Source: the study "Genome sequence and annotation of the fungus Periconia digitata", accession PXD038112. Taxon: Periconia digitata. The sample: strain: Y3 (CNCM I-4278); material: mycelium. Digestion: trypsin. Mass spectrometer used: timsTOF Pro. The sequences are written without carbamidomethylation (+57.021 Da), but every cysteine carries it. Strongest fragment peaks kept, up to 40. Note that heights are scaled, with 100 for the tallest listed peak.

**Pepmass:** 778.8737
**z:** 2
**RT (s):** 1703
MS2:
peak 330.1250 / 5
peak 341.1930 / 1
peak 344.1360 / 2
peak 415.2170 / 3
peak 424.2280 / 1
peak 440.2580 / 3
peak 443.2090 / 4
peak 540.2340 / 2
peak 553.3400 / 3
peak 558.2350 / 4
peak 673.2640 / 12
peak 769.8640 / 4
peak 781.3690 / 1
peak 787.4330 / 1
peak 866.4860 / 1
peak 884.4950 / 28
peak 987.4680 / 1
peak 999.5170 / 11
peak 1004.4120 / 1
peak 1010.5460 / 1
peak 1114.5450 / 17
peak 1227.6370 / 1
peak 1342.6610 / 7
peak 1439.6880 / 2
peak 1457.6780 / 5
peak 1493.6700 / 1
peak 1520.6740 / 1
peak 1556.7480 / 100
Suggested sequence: VDDLDDPSFIVGHK
Estimated confidence: 0.99
Alternatives: none close
Modified residues: none; Calculated monoisotopic mass: 1555.7518 Da; Mass error: -12.2 ppm; Intensity explained: 95%; Backbone bonds with an ion: 10 of 13; Neutral mass: 1555.733 Da; Residues whose order the peaks leave open: S8-F9, G12-K14
Ion assignments:
b3 330.1250
y3 341.1930
a4 415.2170
y4 440.2580
b4 443.2090
y5 553.3400
b5 558.2350
b6 673.2640
parent-H2O++ 769.8640
y7 787.4330
y8-H2O 866.4860
y8 884.4950
y9 999.5170
b9 1004.4120
y10 1114.5450
y11 1227.6370
y12 1342.6610
y13 1457.6780
parent 1556.7480